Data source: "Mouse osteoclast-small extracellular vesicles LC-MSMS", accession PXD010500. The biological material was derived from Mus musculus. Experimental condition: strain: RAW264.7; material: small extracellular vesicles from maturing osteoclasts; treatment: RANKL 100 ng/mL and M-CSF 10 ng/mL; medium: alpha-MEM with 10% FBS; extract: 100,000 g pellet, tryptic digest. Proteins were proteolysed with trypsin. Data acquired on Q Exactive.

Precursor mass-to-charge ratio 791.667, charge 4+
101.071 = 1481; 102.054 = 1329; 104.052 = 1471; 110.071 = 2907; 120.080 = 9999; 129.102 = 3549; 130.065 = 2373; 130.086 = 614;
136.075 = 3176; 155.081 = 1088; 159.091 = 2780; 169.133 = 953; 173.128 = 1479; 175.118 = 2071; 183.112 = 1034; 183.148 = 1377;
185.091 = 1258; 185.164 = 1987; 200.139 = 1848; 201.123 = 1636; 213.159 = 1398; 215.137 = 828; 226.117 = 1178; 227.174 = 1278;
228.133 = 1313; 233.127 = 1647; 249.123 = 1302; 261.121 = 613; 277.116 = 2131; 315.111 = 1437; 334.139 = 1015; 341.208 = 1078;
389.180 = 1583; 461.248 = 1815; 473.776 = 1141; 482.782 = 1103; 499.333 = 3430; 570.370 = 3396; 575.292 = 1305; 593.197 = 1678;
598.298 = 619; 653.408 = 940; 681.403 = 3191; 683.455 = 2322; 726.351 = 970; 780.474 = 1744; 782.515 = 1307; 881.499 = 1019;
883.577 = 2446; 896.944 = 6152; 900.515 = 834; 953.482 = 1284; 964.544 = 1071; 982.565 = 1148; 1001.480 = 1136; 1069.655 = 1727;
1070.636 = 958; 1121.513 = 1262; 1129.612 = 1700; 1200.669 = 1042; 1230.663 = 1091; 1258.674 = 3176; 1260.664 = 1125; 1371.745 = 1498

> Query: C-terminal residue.
Lysine, K.

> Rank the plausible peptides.
SIRPQVVTTFELPGC[+57.0215]YDMWTVIAPVRK (99%)

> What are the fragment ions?
imm Q = 101.071; imm E = 102.054; imm M = 104.052; imm F = 120.080; y1-H2O = 129.102; y1-NH3 = 130.086; imm Y = 136.075; internal PG = 155.081; imm W = 159.091; a2 = 173.128; b2-H2O = 183.112; internal VI-CO = 185.164; internal QV-CO = 200.139; b2 = 201.123; internal VI = 213.159; internal PQ = 226.117; internal QV = 228.133; internal TF = 249.123; internal FE = 277.116; internal PGC[+57.0215] = 315.111; b6++ = 341.208; b9-H2O++ = 482.782; y4 = 499.333; y5 = 570.370; internal PGC[+57.0215]YD = 593.197; y15+++ = 598.298; a6 = 653.408; b6 = 681.403; y6 = 683.455; b7 = 780.474; y7 = 782.515; y8 = 883.577; y15++ = 896.944; y16++ = 953.482; b9-H2O = 964.544; b9 = 982.565; y9 = 1069.655; b11 = 1258.674; b12 = 1371.745

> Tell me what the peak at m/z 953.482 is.
m/z 953.482, ion y16++, the last 16 residues (LPGCYDMWTVIAPVRK), charge 2+.